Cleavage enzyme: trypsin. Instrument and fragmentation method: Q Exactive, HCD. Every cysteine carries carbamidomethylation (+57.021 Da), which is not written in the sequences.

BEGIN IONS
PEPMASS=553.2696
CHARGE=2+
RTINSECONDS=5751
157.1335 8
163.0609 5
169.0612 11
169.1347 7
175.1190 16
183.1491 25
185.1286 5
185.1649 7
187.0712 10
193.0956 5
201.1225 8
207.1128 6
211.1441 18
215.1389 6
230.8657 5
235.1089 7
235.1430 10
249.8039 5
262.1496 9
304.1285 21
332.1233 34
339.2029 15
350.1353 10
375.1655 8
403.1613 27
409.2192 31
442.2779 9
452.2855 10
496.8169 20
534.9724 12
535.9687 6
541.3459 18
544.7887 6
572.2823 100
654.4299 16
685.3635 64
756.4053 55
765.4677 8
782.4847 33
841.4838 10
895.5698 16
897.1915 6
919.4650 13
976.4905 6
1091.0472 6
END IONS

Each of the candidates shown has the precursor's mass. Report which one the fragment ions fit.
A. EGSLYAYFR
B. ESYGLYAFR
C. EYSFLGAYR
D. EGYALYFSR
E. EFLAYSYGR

Option D. Matching b and y ions: 4 for A, 2 for B, 3 for C, 10 for D and 2 for E.

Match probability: 0.99
Explained peaks:
157.1335: internal AL-CO
169.0612: b2-H2O
175.1190: y1
185.1286: internal AL
187.0712: b2
207.1128: internal YA-CO
235.1089: internal YA
262.1496: y2
332.1233: b3-H2O
350.1353: b3
403.1613: b4-H2O
409.2192: y3
572.2823: y4
685.3635: y5
756.4053: y6
919.4650: y7
976.4905: y8